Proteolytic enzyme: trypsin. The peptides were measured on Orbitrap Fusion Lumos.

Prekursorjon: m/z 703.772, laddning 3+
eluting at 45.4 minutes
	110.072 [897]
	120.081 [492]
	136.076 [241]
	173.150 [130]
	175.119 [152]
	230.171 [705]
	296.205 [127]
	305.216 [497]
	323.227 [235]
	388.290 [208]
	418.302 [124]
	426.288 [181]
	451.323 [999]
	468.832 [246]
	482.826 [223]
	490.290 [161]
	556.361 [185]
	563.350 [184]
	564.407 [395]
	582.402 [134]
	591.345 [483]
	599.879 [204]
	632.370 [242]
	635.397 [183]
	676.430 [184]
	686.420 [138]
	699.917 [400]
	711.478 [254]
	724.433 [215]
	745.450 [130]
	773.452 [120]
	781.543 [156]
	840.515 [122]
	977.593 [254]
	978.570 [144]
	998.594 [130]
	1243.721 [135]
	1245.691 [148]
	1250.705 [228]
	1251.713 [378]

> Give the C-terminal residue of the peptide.
The residue is lysine (K).

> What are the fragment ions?
y(1) +K[+304.2071] at 451.32, y(2) +L at 564.41, y(3) +F at 711.48, y(4) +E at 840.52, y(6) +SA at 998.59, b(3)++ +[+304.2071]-K[+304.2071]GG at 426.29, b(4)++ +I at 482.83, b(5)++ +F at 556.36, b(6)++ +S at 599.88, b(7)++ +A at 635.40, b(8)++ +E at 699.92, b(9)++ +F at 773.45, imm F at 120.08, whole tag at 305.22

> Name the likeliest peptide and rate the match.
1. [+304.2071]-K[+304.2071]GGIFSAEFLK[+304.2071] [confident, 99%]

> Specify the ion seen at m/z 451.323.
m/z: 451.323 | Ion: y(1) | Description: the last residue (K), charge 1+

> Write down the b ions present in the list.
b3, b4, b5, b6, b7, b8 and b9.

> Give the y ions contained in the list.
y1, y2, y3, y4 and y6.

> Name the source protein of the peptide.
BCL2/adenovirus E1B 19 kDa protein-interacting protein 3-like (Bnip3l, Q9Z2F7), residues 176 to 186.